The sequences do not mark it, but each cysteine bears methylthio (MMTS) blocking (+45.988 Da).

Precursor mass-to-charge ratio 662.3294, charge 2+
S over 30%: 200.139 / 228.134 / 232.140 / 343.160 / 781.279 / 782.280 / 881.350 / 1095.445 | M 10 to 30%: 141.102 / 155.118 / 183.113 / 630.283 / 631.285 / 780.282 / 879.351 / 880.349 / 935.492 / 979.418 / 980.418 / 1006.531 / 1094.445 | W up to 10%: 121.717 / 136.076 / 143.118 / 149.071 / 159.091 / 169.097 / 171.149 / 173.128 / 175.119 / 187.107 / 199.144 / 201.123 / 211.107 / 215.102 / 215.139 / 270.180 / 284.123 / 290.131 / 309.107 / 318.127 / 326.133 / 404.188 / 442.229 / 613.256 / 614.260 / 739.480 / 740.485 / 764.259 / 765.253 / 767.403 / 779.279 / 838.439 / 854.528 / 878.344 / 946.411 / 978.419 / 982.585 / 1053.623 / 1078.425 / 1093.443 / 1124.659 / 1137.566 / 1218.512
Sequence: WMAPASVYATAR (confidence 90%)
Chemical formula: C60H90N16O16S | Monoisotopic mass: 1322.6441 Da | Bond coverage: 6 of 11 | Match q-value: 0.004 | Measured neutral mass: 1322.644 Da
Identified fragments: 935.492: y9 | 1006.531: y10 | 175.119: y1 | 136.076: Imm-Y | 290.131: a2 | 159.091: Imm-W | 767.403: y7 | 318.127: b2 | 838.439: y8 | 1137.566: y11

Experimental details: The sample was taken from Marchantia polymorpha. The proteins had been digested by trypsin. The fragmentation method was HCD, and the measurements were made on Orbitrap Exploris 480.